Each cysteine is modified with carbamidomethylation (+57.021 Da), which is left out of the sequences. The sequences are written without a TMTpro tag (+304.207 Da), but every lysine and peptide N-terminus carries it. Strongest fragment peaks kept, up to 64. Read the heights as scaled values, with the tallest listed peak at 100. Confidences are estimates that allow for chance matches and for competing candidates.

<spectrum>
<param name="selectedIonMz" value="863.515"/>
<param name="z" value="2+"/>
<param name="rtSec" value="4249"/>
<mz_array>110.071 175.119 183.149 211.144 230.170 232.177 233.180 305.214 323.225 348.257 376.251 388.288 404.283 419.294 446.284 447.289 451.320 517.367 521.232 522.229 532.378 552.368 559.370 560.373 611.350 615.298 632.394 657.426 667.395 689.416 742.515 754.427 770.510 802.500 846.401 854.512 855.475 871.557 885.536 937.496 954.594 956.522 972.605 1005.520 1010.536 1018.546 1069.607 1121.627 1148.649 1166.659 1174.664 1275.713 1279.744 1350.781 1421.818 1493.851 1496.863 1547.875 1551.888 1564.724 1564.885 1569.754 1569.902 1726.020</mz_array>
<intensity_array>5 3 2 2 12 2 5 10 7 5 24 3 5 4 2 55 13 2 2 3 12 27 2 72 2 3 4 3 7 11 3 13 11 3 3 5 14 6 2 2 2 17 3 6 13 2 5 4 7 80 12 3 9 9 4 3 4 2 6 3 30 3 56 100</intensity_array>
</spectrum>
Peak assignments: 183.15 is int. LP-CO, 211.14 is int. LP, 305.21 is cleaved tag, 348.26 is a_1, 376.25 is b_1, 419.29 is a_2, 447.29 is b_2, 451.32 is y_1, 532.38 is a_3, 552.37 is y_2, 560.37 is b_3, 615.30 is int. PLTTSD, 657.43 is b_4, 667.40 is y_3, 742.52 is a_5, 754.43 is y_4, 770.51 is b_5, 854.51 is prec-H2O(2+), 855.48 is y_5, 871.56 is b_6, 954.59 is b_7-H2O, 956.52 is y_6, 972.61 is b_7, 1069.61 is y_7, 1148.65 is y_8-H2O, 1166.66 is y_8, 1174.66 is b_9, 1275.71 is b_10, 1279.74 is y_9, 1350.78 is y_10, 1726.02 is prec
Peptide matches:
1) AALPLTTSDTK | 99%
Modified residues: only the fixed ones
Elemental formula: C64[13C]14H134N14[15N]4O24
Bond coverage: 10 of 10
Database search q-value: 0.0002
Observed mass: 1725.015 Da

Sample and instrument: Sample origin: Rattus norvegicus. Sample conditions: material: hippocampus; time: young adult (8 weeks old at start); tmt mix: ethanol gavage and water gavage rats; fraction: 9. The enzyme used for digestion was trypsin. The experiment used Q Exactive HF as its mass spectrometer.